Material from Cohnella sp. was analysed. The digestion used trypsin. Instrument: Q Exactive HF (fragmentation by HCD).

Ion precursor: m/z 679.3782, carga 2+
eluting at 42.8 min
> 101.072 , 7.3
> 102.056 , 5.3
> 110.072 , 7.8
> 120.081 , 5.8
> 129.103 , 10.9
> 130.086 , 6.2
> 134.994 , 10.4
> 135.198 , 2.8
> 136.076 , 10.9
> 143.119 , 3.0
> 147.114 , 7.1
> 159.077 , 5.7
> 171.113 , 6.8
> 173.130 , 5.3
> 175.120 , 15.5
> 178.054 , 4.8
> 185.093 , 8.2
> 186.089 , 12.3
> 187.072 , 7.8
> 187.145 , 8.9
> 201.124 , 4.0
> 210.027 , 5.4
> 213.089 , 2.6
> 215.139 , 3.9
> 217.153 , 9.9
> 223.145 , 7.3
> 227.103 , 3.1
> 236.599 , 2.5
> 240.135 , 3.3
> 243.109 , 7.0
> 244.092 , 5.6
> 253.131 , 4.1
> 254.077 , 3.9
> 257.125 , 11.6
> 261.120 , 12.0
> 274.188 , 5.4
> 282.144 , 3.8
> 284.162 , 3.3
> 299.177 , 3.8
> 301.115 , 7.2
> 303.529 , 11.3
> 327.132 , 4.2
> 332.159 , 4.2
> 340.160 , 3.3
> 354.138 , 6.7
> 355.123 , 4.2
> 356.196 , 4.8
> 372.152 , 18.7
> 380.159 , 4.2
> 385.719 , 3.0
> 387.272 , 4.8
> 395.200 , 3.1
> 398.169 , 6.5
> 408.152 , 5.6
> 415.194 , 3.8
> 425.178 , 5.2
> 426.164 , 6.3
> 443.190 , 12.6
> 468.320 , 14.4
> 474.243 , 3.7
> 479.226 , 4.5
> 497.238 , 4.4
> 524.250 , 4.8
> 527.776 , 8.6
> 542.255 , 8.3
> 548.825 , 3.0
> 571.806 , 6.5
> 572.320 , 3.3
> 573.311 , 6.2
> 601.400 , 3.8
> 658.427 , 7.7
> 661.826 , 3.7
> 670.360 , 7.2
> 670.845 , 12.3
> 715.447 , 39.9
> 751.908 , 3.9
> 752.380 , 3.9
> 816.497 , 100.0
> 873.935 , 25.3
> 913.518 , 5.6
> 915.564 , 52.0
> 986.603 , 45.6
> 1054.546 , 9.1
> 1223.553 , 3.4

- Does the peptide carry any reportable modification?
  No.

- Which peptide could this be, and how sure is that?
  * ADGQAVTGGTILVR - 99%

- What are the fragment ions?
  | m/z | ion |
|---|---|
| 101.072 | imm Q |
| 143.119 | AV-CO internal |
| 159.077 | a2 |
| 171.113 | AV internal |
| 173.130 | VT-CO internal |
| 175.120 | y1 |
| 186.089 | GQ internal |
| 187.072 | b2 |
| 187.145 | TI-CO internal |
| 201.124 | VT internal |
| 215.139 | TI internal |
| 244.092 | b3 |
| 257.125 | GQA internal |
| 274.188 | y2 |
| 301.115 | DGQ internal |
| 354.138 | b4-H2O |
| 355.123 | b4-NH3 |
| 356.196 | GQAV internal |
| 372.152 | b4 |
| 387.272 | y3 |
| 415.194 | a5 |
| 425.178 | b5-H2O |
| 426.164 | b5-NH3 |
| 443.190 | b5 |
| 524.250 | b6-H2O |
| 542.255 | b6 |
| 548.825 | y11-H2O²⁺ |
| 601.400 | y5 |
| 658.427 | y6 |
| 715.447 | y7 |
| 816.497 | y8 |
| 915.564 | y9 |
| 986.603 | y10 |

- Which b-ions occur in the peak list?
  b2, b3, b4, b5 and b6.

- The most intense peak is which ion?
  Identity of m/z 816.497: y8 - the last 8 residues (TGGTILVR), charge 1+.

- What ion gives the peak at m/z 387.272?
  m/z 387.272 corresponds to y3, i.e. the last 3 residues (LVR), charge 1+.

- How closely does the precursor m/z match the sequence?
  The calculated value is m/z 679.3753, and the resulting error is +4.2 ppm.